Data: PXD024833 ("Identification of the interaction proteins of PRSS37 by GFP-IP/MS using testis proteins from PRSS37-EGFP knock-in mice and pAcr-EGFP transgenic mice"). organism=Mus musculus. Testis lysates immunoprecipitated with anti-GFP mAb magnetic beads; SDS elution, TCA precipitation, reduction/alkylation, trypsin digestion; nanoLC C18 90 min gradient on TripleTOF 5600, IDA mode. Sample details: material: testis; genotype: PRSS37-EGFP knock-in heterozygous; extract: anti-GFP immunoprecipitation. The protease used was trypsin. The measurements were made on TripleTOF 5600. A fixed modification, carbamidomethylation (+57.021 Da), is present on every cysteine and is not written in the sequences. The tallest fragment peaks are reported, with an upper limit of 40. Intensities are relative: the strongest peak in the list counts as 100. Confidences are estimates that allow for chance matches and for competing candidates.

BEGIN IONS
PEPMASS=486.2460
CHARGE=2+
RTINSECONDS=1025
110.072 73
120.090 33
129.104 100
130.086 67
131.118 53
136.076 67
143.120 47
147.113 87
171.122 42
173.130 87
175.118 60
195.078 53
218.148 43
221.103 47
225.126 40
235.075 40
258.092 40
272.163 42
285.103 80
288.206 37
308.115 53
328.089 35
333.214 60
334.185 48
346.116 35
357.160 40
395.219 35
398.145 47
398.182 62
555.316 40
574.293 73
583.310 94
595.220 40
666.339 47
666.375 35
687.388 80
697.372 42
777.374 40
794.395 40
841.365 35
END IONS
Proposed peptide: M(+15.99)HLPCVAK
Est. probability: 0.95
Modifications: oxidation on M1
Elemental formula: C41H70N12O11S2
Theoretical neutral mass: 970.4728 Da
Error: +4.7 ppm
Share of listed intensity explained: 38%
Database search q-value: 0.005
Observed mass: 970.477 Da
Order taken from the database: M1-H2, P4-V6
Ions assigned: 129.104 (y1-H2O+), 147.113 (y1+), 687.388 (y6+), 285.103 (b2+), 574.293 (y5+), 110.072 (imm H), 130.086 (y1-NH3+), 398.182 (b3+), 334.185 (b3-CH4SO+), 221.103 (b2-CH4SO+), 218.148 (y2+), 357.160 (internal PCV)